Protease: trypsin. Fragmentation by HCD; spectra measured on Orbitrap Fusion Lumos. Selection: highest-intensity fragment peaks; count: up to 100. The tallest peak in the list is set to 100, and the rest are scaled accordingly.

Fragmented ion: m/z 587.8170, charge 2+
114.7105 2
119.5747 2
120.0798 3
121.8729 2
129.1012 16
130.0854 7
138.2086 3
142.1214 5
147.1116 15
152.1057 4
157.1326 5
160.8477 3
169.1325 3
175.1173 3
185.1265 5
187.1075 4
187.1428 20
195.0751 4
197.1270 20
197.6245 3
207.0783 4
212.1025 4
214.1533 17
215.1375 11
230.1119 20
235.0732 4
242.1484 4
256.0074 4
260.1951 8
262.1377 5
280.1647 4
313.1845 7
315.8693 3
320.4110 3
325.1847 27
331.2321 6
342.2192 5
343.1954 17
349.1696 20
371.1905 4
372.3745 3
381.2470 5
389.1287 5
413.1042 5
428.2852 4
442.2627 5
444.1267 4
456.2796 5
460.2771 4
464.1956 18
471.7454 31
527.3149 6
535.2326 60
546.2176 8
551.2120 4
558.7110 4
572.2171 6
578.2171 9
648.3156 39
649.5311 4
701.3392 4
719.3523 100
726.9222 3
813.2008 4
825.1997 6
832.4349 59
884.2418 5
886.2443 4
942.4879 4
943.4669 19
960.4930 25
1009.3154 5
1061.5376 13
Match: LTQIAIADSDK - 99%
PTMs: none; Chemical formula: C50H87N13O19; Mass error: -4.0 ppm; Share of listed intensity explained: 79%; Bond coverage: 10 of 10; Measured neutral mass: 1173.619 Da; Stretches of unproven order: none
Explained peaks: 129.1012 is y1-H2O, 130.0854 is y1-NH3, 147.1116 is y1, 157.1326 is int IA-CO, 185.1265 is int IA, 187.1428 is a2, 197.1270 is b2-H2O, 212.1025 is int TQ-H2O, 214.1533 is int QI-CO, 215.1375 is b2, 230.1119 is int TQ, 242.1484 is int QI, 262.1377 is y2, 313.1845 is int QIA, 325.1847 is b3-H2O, 343.1954 is b3, 349.1696 is y3, 371.1905 is int AIAD, 389.1287 is int ADSD, 428.2852 is a4, 456.2796 is b4, 464.1956 is y4, 471.7454 is y9-H2O^2, 527.3149 is b5, 535.2326 is y5, 648.3156 is y6, 701.3392 is y7-H2O, 719.3523 is y7, 832.4349 is y8, 942.4879 is y9-H2O, 943.4669 is y9-NH3, 960.4930 is y9, 1061.5376 is y10